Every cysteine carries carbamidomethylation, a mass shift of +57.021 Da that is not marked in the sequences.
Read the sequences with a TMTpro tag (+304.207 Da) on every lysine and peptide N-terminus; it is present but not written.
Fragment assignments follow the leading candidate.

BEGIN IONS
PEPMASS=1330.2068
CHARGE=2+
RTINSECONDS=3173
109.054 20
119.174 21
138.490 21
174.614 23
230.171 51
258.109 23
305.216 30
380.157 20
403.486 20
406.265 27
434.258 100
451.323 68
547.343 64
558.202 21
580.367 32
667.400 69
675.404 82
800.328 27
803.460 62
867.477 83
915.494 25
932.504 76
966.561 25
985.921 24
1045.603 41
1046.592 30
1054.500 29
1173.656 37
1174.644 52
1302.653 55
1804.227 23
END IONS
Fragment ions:
451.32 → y(1)
580.37 → y(2)
667.40 → y(3)
867.48 → y(5)
966.56 → y(6)
434.26 → b(1)
547.34 → b(2)
675.40 → b(3)
803.46 → b(4)
932.50 → b(5)
1045.60 → b(6)
1173.66 → b(7)
915.49 → b(5)-NH3
406.27 → a(1)
258.11 → internal QE
305.22 → intact tag
Putative peptide: ELQQELQEYEVVAESEK
Certainty: 0.99
Lower-ranked matches: none close
PTMs: only the fixed ones
Formula: C104[13C]14H189N23[15N]4O41
Calculated monoisotopic mass: 2658.3885 Da
Backbone bonds with an ion: 12 of 16
Protein: Synapse-associated protein 1 (Syap1, Q9D5V6)
Observed mass: 2658.399 Da
Order not shown by the fragments: E8-V11, A13-E14

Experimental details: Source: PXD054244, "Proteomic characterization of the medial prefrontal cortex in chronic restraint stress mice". The sample originates from Mus musculus. Sample details: material: medial prefrontal cortex. The proteins had been digested by trypsin. Instrument used: Orbitrap Fusion Lumos.